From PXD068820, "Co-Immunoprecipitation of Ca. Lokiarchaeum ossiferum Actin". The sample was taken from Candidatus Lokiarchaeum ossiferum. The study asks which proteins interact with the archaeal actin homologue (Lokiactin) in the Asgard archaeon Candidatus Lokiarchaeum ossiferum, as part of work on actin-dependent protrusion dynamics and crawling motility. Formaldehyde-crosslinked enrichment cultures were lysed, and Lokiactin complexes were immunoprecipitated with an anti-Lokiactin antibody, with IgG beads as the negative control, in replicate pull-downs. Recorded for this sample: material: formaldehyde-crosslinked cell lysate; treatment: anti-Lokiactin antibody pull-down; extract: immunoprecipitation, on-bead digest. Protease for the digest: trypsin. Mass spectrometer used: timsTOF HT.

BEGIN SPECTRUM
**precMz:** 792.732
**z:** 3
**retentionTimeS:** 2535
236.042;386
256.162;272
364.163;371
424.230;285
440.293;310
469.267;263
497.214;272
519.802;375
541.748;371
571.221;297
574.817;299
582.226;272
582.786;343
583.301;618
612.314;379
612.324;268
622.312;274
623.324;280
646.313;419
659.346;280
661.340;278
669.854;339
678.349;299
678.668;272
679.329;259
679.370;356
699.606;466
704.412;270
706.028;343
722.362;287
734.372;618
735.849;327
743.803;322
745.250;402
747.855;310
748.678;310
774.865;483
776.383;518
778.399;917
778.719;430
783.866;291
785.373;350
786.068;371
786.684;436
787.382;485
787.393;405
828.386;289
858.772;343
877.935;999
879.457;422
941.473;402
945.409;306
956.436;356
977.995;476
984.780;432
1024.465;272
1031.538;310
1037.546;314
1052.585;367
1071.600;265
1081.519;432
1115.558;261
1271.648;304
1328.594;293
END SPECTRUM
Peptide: unassigned